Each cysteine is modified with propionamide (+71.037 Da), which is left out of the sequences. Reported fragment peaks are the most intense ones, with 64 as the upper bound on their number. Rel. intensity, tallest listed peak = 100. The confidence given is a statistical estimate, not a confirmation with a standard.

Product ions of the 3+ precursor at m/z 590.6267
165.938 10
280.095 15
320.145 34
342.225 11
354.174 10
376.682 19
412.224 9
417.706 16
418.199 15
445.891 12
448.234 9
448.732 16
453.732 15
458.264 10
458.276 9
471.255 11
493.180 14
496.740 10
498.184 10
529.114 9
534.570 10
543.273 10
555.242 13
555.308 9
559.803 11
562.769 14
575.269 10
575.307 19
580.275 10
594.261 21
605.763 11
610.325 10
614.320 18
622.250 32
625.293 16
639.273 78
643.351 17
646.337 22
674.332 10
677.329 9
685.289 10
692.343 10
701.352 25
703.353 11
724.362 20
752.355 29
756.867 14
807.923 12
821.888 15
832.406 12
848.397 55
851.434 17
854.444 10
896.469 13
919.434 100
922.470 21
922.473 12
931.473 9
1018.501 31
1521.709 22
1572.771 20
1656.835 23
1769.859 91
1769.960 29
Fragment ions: 320.145 -> b5++, 376.682 -> b6++, 417.706 -> b7-NH3++, 496.740 -> b9-NH3++, 562.769 -> b10++, 575.307 -> y5, 622.250 -> b5-NH3, 639.273 -> b5, 646.337 -> y6, 724.362 -> a6, 752.355 -> b6, 756.867 -> y14++, 848.397 -> y8, 851.434 -> b7, 919.434 -> y9, 922.470 -> b8, 1018.501 -> y10, 1769.859 -> prec
Candidates, best first:
1) KEDEHLVASDAELDAK [good]
Modified residues: none
Theoretical neutral mass: 1768.8479 Da
Precursor error: +5.8 ppm
Matched intensity: 51%
Bond coverage: 7 of 15
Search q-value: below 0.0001
Source protein: Islet cell autoantigen 1-like protein (ICA1L, Q8NDH6)
Residues: 37-52
Organism: Homo sapiens
Precursor neutral mass: 1768.858 Da
Order taken from the database: K1-E2, D3-H5, S9-D10, E12-K16

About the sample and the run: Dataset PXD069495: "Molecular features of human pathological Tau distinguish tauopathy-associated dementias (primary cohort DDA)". The sample material stems from Homo sapiens. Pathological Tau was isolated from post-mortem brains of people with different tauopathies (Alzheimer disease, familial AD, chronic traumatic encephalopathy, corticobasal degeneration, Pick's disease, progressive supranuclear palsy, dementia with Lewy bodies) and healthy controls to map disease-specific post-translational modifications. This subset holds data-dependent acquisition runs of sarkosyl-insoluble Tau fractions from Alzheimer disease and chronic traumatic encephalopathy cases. Sample conditions: material: cerebral cortex; clinical group: chronic traumatic encephalopathy; extract: sarkosyl-insoluble fraction. Proteins were proteolysed with trypsin. The measurements were made on timsTOF Pro.